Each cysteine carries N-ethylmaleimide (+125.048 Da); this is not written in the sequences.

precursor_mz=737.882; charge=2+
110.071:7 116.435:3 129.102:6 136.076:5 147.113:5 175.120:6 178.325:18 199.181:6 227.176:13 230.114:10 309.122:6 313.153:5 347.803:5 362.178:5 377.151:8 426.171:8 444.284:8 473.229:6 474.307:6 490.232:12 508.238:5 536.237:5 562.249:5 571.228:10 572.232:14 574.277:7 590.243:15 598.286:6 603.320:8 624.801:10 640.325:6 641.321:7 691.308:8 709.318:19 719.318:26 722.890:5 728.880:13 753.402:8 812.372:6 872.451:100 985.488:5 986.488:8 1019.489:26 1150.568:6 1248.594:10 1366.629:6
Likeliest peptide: ILTQM(ox)PGEDVTVR
Certainty: 99%
PTMs: oxidation on M5
Elemental formula: C62H107N17O22S
Theoretical neutral mass: 1473.7497 Da
Share of listed intensity explained: 47%
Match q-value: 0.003
Cleavage: one end was not made by the enzyme
Assigned peaks: 175.120 = y1; 199.181 = a2; 227.176 = b2; 230.114 = TQ internal; 377.151 = TQM(ox) internal; 474.307 = y4; 490.232 = LTQM(ox) internal; 574.277 = y10^2+; 603.320 = b5; 624.801 = y11^2+; 728.880 = precursor-H2O^2+; 872.451 = y8; 1019.489 = y9; 1248.594 = y11

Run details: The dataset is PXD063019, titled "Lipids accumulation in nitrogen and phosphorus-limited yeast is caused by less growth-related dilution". The study's record names Yarrowia lipolytica and Rhodotorula toruloides. Sample conditions: strain: IFO0880; material: cells; method: label-free data-dependent acquisition, Orbitrap Fusion Lumos. Protease for the digest: trypsin. Frag. method: HCD.